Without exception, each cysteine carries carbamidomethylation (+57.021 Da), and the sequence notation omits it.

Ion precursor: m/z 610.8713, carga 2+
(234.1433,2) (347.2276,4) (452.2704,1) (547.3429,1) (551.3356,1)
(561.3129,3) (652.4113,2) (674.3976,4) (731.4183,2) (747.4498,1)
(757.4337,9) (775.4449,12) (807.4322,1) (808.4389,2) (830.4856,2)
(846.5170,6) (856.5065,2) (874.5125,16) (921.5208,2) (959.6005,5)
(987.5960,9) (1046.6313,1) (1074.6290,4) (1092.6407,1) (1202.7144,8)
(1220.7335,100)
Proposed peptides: {"RQLYLTVLSK": "firm"}
Share of listed intensity explained: 89%
Cleavages seen: 6 of 9
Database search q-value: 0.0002
Measured neutral mass: 1219.728 Da
Residues the ladder does not order: R1-Y4
What each peak is:
(234.1433,2) [y2] (347.2276,4) [y3] (452.2704,1) [unassigned] (547.3429,1) [y5] (551.3356,1) [unassigned]
(561.3129,3) [b4] (652.4113,2) [unassigned] (674.3976,4) [b5] (731.4183,2) [unassigned] (747.4498,1) [a6]
(757.4337,9) [b6-H2O] (775.4449,12) [b6] (807.4322,1) [unassigned] (808.4389,2) [unassigned] (830.4856,2) [unassigned]
(846.5170,6) [a7] (856.5065,2) [b7-H2O] (874.5125,16) [b7] (921.5208,2) [unassigned] (959.6005,5) [a8]
(987.5960,9) [b8] (1046.6313,1) [y9-H2O] (1074.6290,4) [b9] (1092.6407,1) [unassigned] (1202.7144,8) [unassigned]
(1220.7335,100) [precursor]

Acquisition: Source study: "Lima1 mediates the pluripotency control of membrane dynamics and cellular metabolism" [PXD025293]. Sampled organism(s): Mus musculus. The study examines the role of Lima1 in mouse embryos and pluripotent stem cells, including its control by the naive pluripotency circuit and its function in membrane blebbing and mitochondrial energetics. This proteomics dataset identifies potential Lima1 interactors by proximity-dependent biotinylation followed by enrichment of biotinylated peptides. Peptides were produced with trypsin as the protease. Source instrument: timsTOF Pro. Fragment peaks have been charge-reduced to 1+ wherever their charge could be determined.